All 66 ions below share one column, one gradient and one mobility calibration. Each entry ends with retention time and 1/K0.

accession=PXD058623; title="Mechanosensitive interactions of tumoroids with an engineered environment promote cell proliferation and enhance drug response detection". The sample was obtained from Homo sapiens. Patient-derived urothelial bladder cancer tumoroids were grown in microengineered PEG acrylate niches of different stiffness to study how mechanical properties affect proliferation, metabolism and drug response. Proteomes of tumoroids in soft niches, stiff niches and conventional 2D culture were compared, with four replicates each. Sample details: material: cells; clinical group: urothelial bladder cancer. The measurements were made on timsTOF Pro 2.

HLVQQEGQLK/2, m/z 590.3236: 8.4 min, 1/K0 0.871
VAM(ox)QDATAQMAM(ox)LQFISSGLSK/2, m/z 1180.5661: 36.7 min, 1/K0 1.240
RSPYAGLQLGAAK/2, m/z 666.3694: 18.6 min, 1/K0 0.947
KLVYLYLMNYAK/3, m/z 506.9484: 34.8 min, 1/K0 0.792
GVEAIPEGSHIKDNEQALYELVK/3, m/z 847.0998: 30.7 min, 1/K0 1.058
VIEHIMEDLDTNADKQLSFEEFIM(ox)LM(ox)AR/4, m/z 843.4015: 40.0 min, 1/K0 0.894
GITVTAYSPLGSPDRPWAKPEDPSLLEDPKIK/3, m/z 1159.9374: 31.9 min, 1/K0 1.117
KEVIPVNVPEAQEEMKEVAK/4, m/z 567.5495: 27.1 min, 1/K0 0.858
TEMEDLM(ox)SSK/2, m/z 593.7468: 12.2 min, 1/K0 0.858
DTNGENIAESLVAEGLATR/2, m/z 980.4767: 39.7 min, 1/K0 1.103
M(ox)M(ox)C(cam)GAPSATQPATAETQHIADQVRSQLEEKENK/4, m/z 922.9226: 36.7 min, 1/K0 1.105
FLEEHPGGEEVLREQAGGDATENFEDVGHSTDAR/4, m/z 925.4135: 23.4 min, 1/K0 1.087
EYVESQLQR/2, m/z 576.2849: 13.6 min, 1/K0 0.869
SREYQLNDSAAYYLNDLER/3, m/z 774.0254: 31.9 min, 1/K0 0.887
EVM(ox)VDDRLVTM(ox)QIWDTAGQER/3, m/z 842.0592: 32.4 min, 1/K0 1.012
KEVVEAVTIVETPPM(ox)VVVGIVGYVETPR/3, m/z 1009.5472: 42.2 min, 1/K0 1.185
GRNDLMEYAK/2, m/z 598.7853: 15.5 min, 1/K0 0.892
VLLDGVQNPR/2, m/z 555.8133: 19.4 min, 1/K0 0.901
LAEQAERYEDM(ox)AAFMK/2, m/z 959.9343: 22.1 min, 1/K0 1.164
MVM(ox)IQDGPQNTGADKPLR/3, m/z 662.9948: 16.9 min, 1/K0 0.883
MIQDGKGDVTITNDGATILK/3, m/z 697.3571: 24.1 min, 1/K0 0.944
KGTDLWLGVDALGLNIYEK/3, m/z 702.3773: 40.8 min, 1/K0 0.868
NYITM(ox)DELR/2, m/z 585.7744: 19.3 min, 1/K0 0.894
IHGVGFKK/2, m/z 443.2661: 7.4 min, 1/K0 0.769
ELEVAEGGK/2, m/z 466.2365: 10.7 min, 1/K0 0.770
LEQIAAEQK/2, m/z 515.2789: 10.5 min, 1/K0 0.819
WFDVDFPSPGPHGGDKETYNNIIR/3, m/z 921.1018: 33.6 min, 1/K0 0.965
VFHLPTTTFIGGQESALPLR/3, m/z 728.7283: 36.6 min, 1/K0 0.844
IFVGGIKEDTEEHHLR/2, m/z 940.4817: 16.0 min, 1/K0 1.174
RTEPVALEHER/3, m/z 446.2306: 8.4 min, 1/K0 0.759
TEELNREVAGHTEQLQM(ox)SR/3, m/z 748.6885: 14.1 min, 1/K0 0.862
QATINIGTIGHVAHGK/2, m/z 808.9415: 19.4 min, 1/K0 1.054
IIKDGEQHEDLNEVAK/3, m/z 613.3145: 10.9 min, 1/K0 0.858
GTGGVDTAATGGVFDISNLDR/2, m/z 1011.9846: 34.3 min, 1/K0 1.127
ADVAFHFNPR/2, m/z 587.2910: 21.4 min, 1/K0 0.906
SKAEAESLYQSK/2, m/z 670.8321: 9.4 min, 1/K0 0.910
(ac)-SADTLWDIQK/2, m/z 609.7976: 33.9 min, 1/K0 0.893
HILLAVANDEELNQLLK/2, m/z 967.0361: 36.8 min, 1/K0 1.152
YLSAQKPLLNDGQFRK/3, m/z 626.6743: 18.2 min, 1/K0 0.848
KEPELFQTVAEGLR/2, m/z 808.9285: 32.4 min, 1/K0 1.019
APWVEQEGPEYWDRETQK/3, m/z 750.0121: 26.6 min, 1/K0 0.902
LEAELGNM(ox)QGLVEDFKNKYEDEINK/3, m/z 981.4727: 32.0 min, 1/K0 1.014
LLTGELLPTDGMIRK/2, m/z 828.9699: 30.9 min, 1/K0 1.087
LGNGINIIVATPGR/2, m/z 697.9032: 30.0 min, 1/K0 0.945
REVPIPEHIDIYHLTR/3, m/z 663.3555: 27.1 min, 1/K0 0.919
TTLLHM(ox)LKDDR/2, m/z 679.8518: 14.1 min, 1/K0 0.947
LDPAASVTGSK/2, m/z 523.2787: 13.7 min, 1/K0 0.800
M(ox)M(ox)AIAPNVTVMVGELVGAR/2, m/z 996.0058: 42.1 min, 1/K0 1.155
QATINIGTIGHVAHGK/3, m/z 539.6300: 19.4 min, 1/K0 0.840
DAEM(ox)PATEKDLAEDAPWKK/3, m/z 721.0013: 20.7 min, 1/K0 0.924
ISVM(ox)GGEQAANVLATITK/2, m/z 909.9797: 35.0 min, 1/K0 1.087
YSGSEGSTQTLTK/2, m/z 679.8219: 9.1 min, 1/K0 0.875
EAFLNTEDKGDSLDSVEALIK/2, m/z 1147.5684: 35.8 min, 1/K0 1.232
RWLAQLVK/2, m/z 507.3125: 23.4 min, 1/K0 0.848
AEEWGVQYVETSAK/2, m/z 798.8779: 26.9 min, 1/K0 1.049
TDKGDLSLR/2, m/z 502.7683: 10.3 min, 1/K0 0.827
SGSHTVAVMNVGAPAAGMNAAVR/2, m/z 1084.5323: 23.5 min, 1/K0 1.183
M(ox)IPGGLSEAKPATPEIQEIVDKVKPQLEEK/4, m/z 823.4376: 33.9 min, 1/K0 1.029
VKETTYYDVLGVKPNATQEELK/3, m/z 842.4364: 25.2 min, 1/K0 0.953
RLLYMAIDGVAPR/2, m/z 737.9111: 29.1 min, 1/K0 1.017
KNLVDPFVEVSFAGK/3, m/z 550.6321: 33.5 min, 1/K0 0.817
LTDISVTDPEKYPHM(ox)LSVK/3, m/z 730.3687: 23.5 min, 1/K0 0.950
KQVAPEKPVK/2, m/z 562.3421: 4.8 min, 1/K0 0.829
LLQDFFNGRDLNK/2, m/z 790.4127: 30.0 min, 1/K0 1.043
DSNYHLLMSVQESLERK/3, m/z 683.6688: 32.4 min, 1/K0 0.900
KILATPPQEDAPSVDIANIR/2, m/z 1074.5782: 27.4 min, 1/K0 1.188